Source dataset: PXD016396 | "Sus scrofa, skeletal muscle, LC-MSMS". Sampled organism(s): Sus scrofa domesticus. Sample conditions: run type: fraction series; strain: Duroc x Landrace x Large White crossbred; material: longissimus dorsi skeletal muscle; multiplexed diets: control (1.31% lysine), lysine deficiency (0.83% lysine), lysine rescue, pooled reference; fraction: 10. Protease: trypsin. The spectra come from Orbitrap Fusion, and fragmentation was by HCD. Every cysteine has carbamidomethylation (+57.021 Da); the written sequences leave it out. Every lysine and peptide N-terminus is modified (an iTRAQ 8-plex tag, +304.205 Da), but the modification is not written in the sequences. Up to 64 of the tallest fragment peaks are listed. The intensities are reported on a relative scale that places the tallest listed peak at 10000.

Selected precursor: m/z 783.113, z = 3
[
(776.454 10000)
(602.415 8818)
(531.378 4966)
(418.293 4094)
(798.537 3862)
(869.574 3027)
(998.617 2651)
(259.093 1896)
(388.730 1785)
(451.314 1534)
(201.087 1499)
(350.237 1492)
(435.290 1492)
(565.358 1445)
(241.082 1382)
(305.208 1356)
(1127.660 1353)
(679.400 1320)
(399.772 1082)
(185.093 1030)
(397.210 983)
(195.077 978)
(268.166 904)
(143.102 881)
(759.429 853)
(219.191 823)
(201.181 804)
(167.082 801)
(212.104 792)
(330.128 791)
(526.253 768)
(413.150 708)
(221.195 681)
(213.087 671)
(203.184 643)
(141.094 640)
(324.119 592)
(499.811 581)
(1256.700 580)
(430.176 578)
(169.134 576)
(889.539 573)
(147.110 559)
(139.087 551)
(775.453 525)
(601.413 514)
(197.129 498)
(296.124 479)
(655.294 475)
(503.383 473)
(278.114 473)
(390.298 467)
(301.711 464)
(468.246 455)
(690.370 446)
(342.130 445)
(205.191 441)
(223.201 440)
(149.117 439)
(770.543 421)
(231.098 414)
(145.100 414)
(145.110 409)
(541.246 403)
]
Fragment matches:
m/z 451.314: y1
m/z 565.358: y2
m/z 679.400: y3
m/z 776.454: y4
m/z 388.730: y4²⁺
m/z 889.539: y5
m/z 418.293: b1
m/z 531.378: b2
m/z 602.415: b3
m/z 798.537: b5
m/z 869.574: b6
m/z 998.617: b7
m/z 1127.660: b8
m/z 1256.700: b9
m/z 759.429: y4-NH3
m/z 390.298: a1
m/z 503.383: a2
m/z 770.543: a5
m/z 169.134: int PV-CO
m/z 197.129: int PV
m/z 201.087: int AE
m/z 212.104: int PN
m/z 213.087: int ET-H2O
m/z 231.098: int ET
m/z 241.082: int EE-H2O
m/z 259.093: int EE
m/z 268.166: int APV
m/z 330.128: int AEE
m/z 397.210: int PVAE
m/z 526.253: int PVAEE
m/z 655.294: int PVAEEE
Ranked matches:
1. LIAPVAEEETTIPNNK (99%)
Modifications: only the fixed ones
Bonds covered: 13 of 15
Precursor neutral mass: 2346.317 Da
Stretches of unproven order: P4-V5